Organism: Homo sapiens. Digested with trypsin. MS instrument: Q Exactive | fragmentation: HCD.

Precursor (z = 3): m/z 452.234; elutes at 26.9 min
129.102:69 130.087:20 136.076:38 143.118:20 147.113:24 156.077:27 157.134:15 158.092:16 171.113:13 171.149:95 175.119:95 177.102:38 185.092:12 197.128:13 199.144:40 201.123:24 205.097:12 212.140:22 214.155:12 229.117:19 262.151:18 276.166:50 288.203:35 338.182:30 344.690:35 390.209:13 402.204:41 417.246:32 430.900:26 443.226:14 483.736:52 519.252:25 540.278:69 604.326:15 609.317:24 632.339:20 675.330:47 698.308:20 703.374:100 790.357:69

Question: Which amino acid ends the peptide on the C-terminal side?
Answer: It is arginine (R).

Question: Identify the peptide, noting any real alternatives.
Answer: M[Oxidation]KIYDRDELR
Certainty: confident, 99%
Also possible: -

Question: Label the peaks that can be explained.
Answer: y1 = 175.119, y8++ = 540.278, y7++ = 483.736, y6++ = 402.204, Y immonium = 136.076, y5++ = 344.690, y2 = 288.203, y3 = 417.246, p-CH4SO+++ = 430.900, b2-CH4SO = 212.140, y1-NH3 = 158.092, y9++ = 604.326

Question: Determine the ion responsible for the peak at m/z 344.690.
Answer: The identity of the m/z 344.690 peak is y5++: the last 5 residues (RDELR), charge 2+.

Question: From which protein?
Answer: Gamma-crystallin B (CRYGB, P07316), residues 91 to 100.

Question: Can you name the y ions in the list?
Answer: y1, y2, y3, y5, y6, y7, y8 and y9.

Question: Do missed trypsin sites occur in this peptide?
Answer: n = 2; after K2 and R6.